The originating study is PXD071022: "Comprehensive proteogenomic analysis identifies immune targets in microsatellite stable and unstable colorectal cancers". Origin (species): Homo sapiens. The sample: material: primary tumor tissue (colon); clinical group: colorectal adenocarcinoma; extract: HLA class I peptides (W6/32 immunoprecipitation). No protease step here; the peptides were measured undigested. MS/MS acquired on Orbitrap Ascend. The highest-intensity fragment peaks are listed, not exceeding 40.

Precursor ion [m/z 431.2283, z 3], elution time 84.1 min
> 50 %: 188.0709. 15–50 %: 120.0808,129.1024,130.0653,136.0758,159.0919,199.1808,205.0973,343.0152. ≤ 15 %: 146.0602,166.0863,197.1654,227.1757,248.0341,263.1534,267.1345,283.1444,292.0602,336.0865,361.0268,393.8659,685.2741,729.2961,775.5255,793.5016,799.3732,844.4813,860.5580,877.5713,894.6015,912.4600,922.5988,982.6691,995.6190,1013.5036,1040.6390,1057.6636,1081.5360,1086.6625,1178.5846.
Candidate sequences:
1) LPSDSHFKITF 0.90
Mods: none
Chemical formula: C61H90N14O17
Monoisotopic mass: 1290.6608 Da
Backbone bonds with an ion: 5 of 10
Source protein: Serine protease FAM111B (FAM111B, Q6SJ93)
Residues: 150-160
Observed mass: 1290.663 Da
Fragment annotation: immonium F at 120.0808, y10 at 1178.5846, y9 at 1081.5360, y2 at 267.1345, b8 at 912.4600, y1 at 166.0863